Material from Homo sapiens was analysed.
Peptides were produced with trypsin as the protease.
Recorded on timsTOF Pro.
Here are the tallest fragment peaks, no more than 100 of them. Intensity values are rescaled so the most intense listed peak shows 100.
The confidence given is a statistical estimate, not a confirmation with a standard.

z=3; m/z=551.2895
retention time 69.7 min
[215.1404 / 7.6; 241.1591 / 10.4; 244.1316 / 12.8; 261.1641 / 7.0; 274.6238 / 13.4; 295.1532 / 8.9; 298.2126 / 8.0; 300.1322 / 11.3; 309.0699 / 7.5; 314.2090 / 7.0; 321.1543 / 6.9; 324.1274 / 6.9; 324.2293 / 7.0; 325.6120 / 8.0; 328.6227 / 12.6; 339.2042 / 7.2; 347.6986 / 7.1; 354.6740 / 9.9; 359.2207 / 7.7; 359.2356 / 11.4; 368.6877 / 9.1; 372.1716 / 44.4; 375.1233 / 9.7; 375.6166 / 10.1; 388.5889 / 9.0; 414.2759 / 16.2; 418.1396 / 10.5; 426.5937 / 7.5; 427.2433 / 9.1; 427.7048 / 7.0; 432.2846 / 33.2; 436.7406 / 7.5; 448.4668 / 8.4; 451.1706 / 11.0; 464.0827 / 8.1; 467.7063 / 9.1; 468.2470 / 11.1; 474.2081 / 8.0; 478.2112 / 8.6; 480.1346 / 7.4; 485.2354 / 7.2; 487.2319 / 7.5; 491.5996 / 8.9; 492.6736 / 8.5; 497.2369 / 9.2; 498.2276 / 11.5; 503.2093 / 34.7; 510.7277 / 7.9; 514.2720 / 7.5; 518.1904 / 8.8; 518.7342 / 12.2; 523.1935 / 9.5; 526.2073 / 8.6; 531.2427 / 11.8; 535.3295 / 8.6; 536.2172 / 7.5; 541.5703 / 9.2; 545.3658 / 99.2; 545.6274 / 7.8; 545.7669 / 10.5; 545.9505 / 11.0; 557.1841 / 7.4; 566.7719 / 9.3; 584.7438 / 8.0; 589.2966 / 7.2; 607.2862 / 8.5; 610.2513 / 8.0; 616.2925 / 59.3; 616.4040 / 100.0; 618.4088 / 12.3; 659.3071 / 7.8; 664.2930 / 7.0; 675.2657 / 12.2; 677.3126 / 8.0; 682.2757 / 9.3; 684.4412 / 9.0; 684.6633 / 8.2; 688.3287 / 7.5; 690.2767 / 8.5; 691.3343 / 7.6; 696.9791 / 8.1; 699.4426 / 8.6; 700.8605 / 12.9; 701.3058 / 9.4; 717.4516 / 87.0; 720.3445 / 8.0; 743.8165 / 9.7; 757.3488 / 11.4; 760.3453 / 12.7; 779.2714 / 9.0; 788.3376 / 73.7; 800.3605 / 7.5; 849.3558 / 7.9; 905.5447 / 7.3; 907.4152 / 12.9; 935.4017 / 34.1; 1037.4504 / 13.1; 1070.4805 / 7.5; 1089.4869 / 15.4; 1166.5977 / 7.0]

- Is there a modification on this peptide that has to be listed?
  Yes, the peptide carries deamidation on N6.

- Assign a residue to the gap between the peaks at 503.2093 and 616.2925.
  The residue matching the gap of 113.0832 is leucine or isoleucine (L/I), residue mass 113.0841.

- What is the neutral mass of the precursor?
  1650.847 Da = 3 × (m/z − 1.00728).

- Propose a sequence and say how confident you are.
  {"YAHMIN(deam)GFTALALTK": "probable"}

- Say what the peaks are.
  y4 = 432.2846; y5 = 545.3658; y6 = 616.4040; y7 = 717.4516; y7^2+ = 359.2356; b3 = 372.1716; b4 = 503.2093; b5 = 616.2925; b7 = 788.3376; b8 = 935.4017; b9^2+ = 518.7342; y4-18 = 414.2759; y7-18 = 699.4426; y13-17^2+ = 700.8605; b10-18 = 1089.4869; a7 = 760.3453; a8 = 907.4152; LT internal = 215.1404; LAL internal = 298.2126

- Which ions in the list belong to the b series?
  b3, b4, b5, b7, b8 and b9.

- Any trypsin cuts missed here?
  It has none.

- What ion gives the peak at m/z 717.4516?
  The m/z 717.4516 peak is y7, meaning the last 7 residues (TALALTK), charge 1+.

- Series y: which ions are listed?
  y4, y5, y6 and y7.